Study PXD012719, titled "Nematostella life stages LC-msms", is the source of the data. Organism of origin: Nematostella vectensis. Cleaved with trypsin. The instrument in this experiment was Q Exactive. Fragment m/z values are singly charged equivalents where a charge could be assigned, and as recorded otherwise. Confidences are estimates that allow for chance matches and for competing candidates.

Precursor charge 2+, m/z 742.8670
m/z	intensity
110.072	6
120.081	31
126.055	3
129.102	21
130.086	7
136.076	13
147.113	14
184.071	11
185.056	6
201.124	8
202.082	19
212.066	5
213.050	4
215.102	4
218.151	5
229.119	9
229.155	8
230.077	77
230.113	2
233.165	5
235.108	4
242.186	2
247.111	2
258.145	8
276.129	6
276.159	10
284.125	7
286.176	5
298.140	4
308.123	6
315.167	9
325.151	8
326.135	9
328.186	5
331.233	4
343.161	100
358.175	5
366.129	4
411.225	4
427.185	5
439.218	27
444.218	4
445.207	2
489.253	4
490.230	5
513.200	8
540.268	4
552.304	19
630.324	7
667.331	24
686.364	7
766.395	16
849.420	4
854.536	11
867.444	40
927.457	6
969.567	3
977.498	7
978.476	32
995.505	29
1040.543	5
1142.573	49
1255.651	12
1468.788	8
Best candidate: NDLFQTVDLYEK 99%
Monoisotopic mass: 1483.7195 Da; Share of listed intensity explained: 78%; Cleavages seen: 10 of 11; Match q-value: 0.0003; Taxon: Nematostella vectensis; Measured neutral mass: 1483.719 Da; Order taken from the database: N1-D2
Peak identities: 120.08 (imm(F)), 129.10 (y1-18), 130.09 (y1-17), 136.08 (imm(Y)), 147.11 (y1), 201.12 (int TV), 202.08 (a2), 212.07 (b2-18), 213.05 (b2-17), 215.10 (int VD), 229.12 (int DL), 230.08 (b2), 230.11 (int QT), 258.15 (y2-18), 276.16 (y2), 315.17 (a3), 325.15 (b3-18), 326.14 (b3-17), 328.19 (int VDL), 343.16 (b3), 439.22 (y3), 489.25 (y8-18^2), 490.23 (b4), 552.30 (y4), 667.33 (y5), 766.40 (y6), 867.44 (y7), 977.50 (y8-18), 978.48 (y8-17), 995.51 (y8), 1142.57 (y9), 1255.65 (y10)